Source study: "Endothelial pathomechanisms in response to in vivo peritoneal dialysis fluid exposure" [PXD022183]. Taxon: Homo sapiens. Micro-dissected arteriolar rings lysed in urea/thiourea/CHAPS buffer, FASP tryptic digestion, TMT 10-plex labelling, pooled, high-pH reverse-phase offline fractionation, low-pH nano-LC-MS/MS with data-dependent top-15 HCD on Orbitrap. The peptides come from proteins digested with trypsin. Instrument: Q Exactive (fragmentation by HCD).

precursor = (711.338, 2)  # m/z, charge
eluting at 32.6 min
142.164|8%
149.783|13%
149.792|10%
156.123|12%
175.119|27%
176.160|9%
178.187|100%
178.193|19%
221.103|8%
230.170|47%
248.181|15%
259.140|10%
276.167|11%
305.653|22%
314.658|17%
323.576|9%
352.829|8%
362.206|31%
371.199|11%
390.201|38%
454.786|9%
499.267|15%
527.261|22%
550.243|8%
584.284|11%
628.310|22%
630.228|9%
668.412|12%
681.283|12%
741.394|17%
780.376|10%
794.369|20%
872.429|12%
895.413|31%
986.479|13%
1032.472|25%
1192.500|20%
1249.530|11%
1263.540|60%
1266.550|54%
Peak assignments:
* 175.119 = y1+
* 230.170 = whole tag
* 259.140 = y2-NH3+
* 276.167 = y2+
* 362.206 = a1+
* 371.199 = b4++
* 390.201 = b1+
* 499.267 = a2+
* 527.261 = b2+
* 550.243 = y4+
* 628.310 = b3+
* 681.283 = y5+
* 741.394 = b4+
* 794.369 = y6+
* 872.429 = b5+
* 895.413 = y7+
* 986.479 = b6+
* 1032.472 = y8+
Sequence: [+229.1629]-C[+57.0215]HTIMNC[+57.0215]TR (0.99)
Modified residues: a TMT 6/10/11-plex tag on the N-terminus, carbamidomethylation on C1 and carbamidomethylation on C7; Formula: C53[13C]4H97N18[15N]O17S3; Theoretical neutral mass: 1420.6577 Da; Matched intensity: 45%; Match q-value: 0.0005; From protein: Succinate dehydrogenase [ubiquinone] iron-sulfur subunit, mitochondrial (SDHB, P21912); Protein's organism: Homo sapiens